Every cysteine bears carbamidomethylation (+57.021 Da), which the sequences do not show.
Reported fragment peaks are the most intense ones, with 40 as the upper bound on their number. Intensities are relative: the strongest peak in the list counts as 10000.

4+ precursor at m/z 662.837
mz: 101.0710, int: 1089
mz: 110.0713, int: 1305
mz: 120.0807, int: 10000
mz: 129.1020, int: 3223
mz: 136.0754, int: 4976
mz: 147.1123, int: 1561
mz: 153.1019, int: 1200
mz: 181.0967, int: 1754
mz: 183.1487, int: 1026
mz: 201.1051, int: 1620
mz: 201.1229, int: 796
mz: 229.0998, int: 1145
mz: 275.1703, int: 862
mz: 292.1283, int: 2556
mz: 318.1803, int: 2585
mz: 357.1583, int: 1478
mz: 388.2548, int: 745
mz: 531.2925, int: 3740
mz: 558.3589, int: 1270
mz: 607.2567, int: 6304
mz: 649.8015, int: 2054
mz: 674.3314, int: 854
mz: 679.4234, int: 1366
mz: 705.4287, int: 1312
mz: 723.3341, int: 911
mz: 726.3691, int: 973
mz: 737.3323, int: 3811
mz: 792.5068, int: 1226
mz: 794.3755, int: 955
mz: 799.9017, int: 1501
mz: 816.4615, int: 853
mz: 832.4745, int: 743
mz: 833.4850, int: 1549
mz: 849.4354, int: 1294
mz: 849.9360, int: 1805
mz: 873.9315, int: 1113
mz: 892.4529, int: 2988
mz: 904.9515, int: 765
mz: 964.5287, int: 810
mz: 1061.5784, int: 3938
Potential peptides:
1. KVEAAHCAACDLFIPMQFGIIQK isolated at M+1 (confidence 0.90)
Molecular formula: C118H187N31O32S3; Theoretical neutral mass: 2646.3121 Da; Cleavages seen: 10 of 22; Source protein: A-kinase anchor protein 8-like (AKAP8L, Q9ULX6)
Interpreted peaks:
101.0710: Imm-Q
110.0713: Imm-H
120.0807: Imm-F
129.1020: y1-H2O
147.1123: y1
201.1051: internal PM-CO
229.0998: internal PM
275.1703: y2
318.1803: internal FGI
357.1583: internal PMQ
388.2548: y3
531.2925: y9²⁺
558.3589: y5
607.2567: b11²⁺
674.3314: internal PMQFGI
705.4287: y6
737.3323: b13²⁺
816.4615: y7-NH3
833.4850: y7
964.5287: y8
1061.5784: y9

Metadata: Sample source (organism): Homo sapiens. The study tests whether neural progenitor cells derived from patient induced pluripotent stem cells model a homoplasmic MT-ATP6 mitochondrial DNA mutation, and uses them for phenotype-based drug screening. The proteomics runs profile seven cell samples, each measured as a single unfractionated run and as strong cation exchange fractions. Proteolysis: trypsin. Fragmentation by HCD.